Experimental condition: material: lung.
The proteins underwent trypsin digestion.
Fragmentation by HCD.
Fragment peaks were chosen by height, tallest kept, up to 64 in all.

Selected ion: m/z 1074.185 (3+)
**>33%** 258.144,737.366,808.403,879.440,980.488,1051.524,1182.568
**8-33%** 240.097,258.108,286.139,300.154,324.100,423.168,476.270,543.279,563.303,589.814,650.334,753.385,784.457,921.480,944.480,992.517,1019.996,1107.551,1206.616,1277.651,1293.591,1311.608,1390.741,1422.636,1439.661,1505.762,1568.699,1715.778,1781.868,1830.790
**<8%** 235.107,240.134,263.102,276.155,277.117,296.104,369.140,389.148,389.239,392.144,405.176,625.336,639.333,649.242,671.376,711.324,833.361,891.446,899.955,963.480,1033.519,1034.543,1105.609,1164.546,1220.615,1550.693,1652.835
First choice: (cam)-DIKEKLC(cam)YVALDFEQEMATAASSSSLEK [moderate, 70%]; something unlisted [very weak, 30%]
Measured neutral mass: 3219.533 Da
Marked peaks:
- internal-DF-CO, 235.107
- internal-EQ-H2O, 240.097
- internal-EQ, 258.108
- a2, 258.144
- internal-DF, 263.102
- y2, 276.155
- internal-FE, 277.117
- b2, 286.139
- internal-C(cam)Y-CO, 296.104
- internal-ALD, 300.154
- internal-C(cam)Y, 324.100
- internal-QEM, 389.148
- y3, 389.239
- internal-DFE, 392.144
- internal-FEQ, 405.176
- internal-C(cam)YV, 423.168
- y4, 476.270
- b4, 543.279
- y5, 563.303
- b10²⁺, 639.333
- y6, 650.334
- b5, 671.376
- y14-H2O²⁺, 711.324
- y7, 737.366
- b12²⁺, 753.385
- b6, 784.457
- y8, 808.403
- y9, 879.440
- b14²⁺, 891.446
- b7, 944.480
- y10, 980.488
- b16²⁺, 1019.996
- y11-H2O, 1033.519
- y11, 1051.524
- b8, 1107.551
- y12-H2O, 1164.546
- y12, 1182.568
- b9, 1206.616
- b10, 1277.651
- y13-H2O, 1293.591
- y13, 1311.608
- b11, 1390.741
- y14-NH3, 1422.636
- y14, 1439.661
- b12, 1505.762
- y15-H2O, 1550.693
- y15, 1568.699
- b13, 1652.835
- y16, 1715.778
- b14, 1781.868
- y17, 1830.790